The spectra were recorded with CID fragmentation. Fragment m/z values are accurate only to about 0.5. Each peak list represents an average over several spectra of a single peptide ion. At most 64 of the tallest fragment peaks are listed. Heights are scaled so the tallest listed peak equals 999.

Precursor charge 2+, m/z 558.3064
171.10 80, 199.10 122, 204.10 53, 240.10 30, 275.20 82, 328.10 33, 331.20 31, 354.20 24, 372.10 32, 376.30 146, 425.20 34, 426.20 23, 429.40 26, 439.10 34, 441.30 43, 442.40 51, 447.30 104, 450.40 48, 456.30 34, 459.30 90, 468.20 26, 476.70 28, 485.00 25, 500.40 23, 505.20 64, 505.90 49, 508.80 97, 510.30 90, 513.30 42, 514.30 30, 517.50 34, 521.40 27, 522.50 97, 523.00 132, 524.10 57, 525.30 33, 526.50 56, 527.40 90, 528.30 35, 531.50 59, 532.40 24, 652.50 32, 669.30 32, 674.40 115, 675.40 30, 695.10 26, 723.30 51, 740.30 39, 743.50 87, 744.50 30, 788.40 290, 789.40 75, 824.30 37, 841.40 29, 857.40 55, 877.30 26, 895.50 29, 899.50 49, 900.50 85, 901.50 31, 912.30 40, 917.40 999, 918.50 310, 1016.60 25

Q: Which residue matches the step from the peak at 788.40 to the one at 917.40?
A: Observed 129.00, residue mass 129.04, matched to glutamate (E).

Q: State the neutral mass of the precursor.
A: 1114.598 Da. Working: subtract the proton mass 1.00728 from the m/z, then multiply by 2.

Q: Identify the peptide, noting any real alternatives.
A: VVENINATAGK (99%)

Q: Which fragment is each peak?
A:
204.10  y2
275.20  y3
376.30  y4
447.30  y5
674.40  y7
788.40  y8
917.40  y9
459.30  y9^2+
1016.60  y10
508.80  y10^2+
199.10  b2
328.10  b3
669.30  b6
740.30  b7
841.40  b8
899.50  y9-18
900.50  y9-17
425.20  b4-17
723.30  b7-17
895.50  b9-17
171.10  a2
527.40  a5
675.40  y7 13C
789.40  y8 13C
901.50  y9-17 13C
918.50  y9 13C

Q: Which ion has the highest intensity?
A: It is y9 at m/z 917.40: the last 9 residues (ENINATAGK), charge 1+.

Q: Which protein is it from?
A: Diphosphomevalonate decarboxylase (mvd1, O13963), residues 287 to 297.

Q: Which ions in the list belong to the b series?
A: b2, b3, b6, b7 and b8.

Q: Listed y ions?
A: y2, y3, y4, y5, y7, y8, y9 and y10.